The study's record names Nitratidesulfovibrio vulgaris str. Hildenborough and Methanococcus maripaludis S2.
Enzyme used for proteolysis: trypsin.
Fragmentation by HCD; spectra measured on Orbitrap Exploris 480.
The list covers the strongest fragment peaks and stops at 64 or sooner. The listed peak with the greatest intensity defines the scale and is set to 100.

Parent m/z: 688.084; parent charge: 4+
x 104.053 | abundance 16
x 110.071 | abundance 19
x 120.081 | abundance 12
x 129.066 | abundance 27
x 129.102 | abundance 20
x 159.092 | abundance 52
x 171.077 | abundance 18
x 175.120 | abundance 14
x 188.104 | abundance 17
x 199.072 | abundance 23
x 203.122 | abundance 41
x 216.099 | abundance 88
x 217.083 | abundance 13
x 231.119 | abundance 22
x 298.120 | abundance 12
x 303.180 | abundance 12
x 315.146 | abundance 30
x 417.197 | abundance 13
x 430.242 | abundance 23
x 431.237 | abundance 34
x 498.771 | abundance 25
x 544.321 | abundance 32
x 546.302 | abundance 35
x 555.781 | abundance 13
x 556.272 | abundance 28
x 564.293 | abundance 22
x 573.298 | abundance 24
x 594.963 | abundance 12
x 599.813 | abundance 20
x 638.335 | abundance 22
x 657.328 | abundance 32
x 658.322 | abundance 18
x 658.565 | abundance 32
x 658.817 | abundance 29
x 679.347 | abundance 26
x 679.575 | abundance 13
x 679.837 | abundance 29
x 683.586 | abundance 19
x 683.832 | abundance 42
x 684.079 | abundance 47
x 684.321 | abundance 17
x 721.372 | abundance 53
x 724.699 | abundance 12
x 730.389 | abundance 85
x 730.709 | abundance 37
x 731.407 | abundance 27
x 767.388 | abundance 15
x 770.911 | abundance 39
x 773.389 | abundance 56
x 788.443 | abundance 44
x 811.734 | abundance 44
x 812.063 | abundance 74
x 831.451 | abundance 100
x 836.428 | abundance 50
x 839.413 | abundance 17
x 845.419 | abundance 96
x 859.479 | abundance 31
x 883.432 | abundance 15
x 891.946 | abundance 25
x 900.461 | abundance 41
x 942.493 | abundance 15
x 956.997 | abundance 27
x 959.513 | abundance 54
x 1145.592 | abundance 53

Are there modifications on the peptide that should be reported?
No reportable modification.

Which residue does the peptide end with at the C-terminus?
Arginine, written R.

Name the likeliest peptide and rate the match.
TNTDEEFLQMVKDAMHAGGKGVASGR
Chance of being right: 0.99

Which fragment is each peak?
845.419 y24^3; 216.099 b2; 812.063 y23^3 isotope; 773.389 y22^3; 721.372 y15^2; 836.428 y17^2; 684.079 precursor-17^4 isotope; 788.443 y9; 811.734 y23^3; 683.832 precursor-17^4; 203.122 internal-MV-28; 900.461 y18^2; 770.911 y16^2; 546.302 y6; 657.328 y14^2; 859.479 y10; 129.066 internal-AG; 956.997 y19^2; 498.771 y11^2; 891.946 y18-17^2; 199.072 b2-17; 430.242 y10^2; 564.293 y12^2; 638.335 y19^3; 231.119 internal-MV; 599.813 y13^2; 683.586 precursor-18^4; 110.071 imm H; 188.104 a2; 104.053 imm M; 883.432 y25^3; 175.120 y1; 217.083 internal-TD; 555.781 y12-17^2; 120.081 imm F

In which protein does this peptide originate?
2-amino-3,7-dideoxy-D-threo-hept-6-ulosonate synthase (aroA', Q6LZE3, Methanococcus maripaludis), residues 213 to 238.

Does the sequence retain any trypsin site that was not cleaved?
Yes, 2; the enzyme did not cut after K12 and K20.

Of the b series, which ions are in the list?
b2.